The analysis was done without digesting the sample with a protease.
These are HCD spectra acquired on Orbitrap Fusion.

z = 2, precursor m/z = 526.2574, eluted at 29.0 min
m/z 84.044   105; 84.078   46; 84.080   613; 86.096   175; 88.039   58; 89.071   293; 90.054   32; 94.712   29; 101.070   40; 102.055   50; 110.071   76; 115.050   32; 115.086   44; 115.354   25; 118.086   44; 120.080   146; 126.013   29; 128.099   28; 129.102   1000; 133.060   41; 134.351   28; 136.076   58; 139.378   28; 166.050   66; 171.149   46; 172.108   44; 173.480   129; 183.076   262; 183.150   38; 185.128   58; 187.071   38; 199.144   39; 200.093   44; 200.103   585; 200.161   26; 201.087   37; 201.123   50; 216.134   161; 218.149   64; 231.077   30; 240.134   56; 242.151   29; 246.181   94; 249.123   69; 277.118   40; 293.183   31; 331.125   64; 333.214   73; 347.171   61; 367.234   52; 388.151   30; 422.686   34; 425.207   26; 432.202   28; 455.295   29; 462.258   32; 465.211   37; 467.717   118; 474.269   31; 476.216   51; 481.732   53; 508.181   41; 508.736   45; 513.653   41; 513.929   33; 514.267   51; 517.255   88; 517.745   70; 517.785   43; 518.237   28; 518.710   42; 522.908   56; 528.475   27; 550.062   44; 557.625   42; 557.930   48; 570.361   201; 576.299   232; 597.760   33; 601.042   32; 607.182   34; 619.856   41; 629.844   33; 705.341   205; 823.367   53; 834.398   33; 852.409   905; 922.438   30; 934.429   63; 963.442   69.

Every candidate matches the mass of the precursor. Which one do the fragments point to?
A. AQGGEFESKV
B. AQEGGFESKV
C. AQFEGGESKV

C
Matches among the b and y ions: 8 for A, 8 for B and 12 for C.

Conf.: very strong, 99%
Identified fragments:
84.044 → immonium E-H2O
84.080 → immonium K-NH3
101.070 → immonium Q
102.055 → immonium E
118.086 → y1
120.080 → immonium F
172.108 → a2
183.076 → b2-NH3
200.103 → b2
246.181 → y2
331.125 → internal GGES
333.214 → y3
347.171 → b3
462.258 → y4
467.717 → b9++
476.216 → b4
481.732 → y9-H2O++
517.255 → prec-H2O++
517.745 → prec-NH3++
576.299 → y6
705.341 → y7
834.398 → y8-H2O
852.409 → y8
934.429 → b9
963.442 → y9-NH3